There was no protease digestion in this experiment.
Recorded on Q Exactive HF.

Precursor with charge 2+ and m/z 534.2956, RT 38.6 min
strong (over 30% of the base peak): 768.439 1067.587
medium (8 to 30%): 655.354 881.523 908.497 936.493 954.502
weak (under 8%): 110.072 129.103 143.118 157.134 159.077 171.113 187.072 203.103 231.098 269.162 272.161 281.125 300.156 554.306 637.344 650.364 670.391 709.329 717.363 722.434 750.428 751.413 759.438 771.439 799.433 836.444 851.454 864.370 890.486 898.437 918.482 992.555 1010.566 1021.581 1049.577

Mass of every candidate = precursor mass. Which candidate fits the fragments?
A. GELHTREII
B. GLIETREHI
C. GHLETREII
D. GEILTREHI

(D)
The b and y ions that match come to 6 for A, 8 for B, 2 for C and 11 for D.

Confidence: very high
Ion assignments:
- p, 1067.59
- y6, 768.44
- y7, 881.52
- a8, 908.50
- b8, 936.49
- y5, 655.35
- b7, 799.43
- b3, 300.16
- b2, 187.07
- y6-18, 750.43
- a2, 159.08
- y8, 1010.57
- y4, 554.31
- y2, 269.16
- H immonium, 110.07
- y5-18, 637.34
- a7, 771.44
- b8-18, 918.48
- b6, 670.39
- y8-18, 992.56
- y6-17, 751.41
- a3, 272.16